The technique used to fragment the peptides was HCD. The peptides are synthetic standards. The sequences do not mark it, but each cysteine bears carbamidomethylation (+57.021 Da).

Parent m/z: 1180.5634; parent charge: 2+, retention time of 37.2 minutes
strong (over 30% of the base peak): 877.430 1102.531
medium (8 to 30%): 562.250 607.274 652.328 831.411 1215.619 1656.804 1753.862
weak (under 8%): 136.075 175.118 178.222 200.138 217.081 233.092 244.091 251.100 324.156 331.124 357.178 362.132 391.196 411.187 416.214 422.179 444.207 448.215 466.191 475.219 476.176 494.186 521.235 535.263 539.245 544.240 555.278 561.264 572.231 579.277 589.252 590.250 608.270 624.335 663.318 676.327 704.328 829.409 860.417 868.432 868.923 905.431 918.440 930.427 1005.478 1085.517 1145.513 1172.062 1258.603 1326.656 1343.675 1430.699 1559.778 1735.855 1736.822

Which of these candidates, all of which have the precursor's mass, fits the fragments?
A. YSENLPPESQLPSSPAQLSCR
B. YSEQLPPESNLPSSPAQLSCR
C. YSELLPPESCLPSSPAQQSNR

The answer is A. Matched fragment ions of the b and y series: 22 for A, 12 for B and 2 for C.

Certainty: 0.99
Marked peaks: 136.075 = Imm-Y, 175.118 = y1, 217.081 = int SE, 233.092 = b2-H2O, 244.091 = int EN, 251.100 = b2, 324.156 = int PPE, 331.124 = int SEN, 357.178 = int ENL, 362.132 = b3-H2O, 411.187 = int PPES, 422.179 = y3, 444.207 = int SENL, 466.191 = a4, 476.176 = b4-H2O, 494.186 = b4, 535.263 = y4, 539.245 = int PPESQ, 555.278 = int PESQL, 579.277 = a5, 589.252 = b5-H2O, 590.250 = b5-NH3, 607.274 = b5, 652.328 = int PPESQL, 663.318 = y5, 676.327 = a6, 704.328 = b6, 831.411 = y7, 868.432 = y16-H2O 2+, 868.923 = y16-NH3 2+, 877.430 = y16 2+, 918.440 = y8, 930.427 = b8, 1005.478 = y9, 1085.517 = y10-NH3, 1102.531 = y10, 1145.513 = b10, 1172.062 = p-NH3 2+, 1215.619 = y11, 1258.603 = b11, 1326.656 = y12-NH3, 1343.675 = y12, 1430.699 = y13, 1559.778 = y14, 1656.804 = y15, 1735.855 = y16-H2O, 1736.822 = y16-NH3, 1753.862 = y16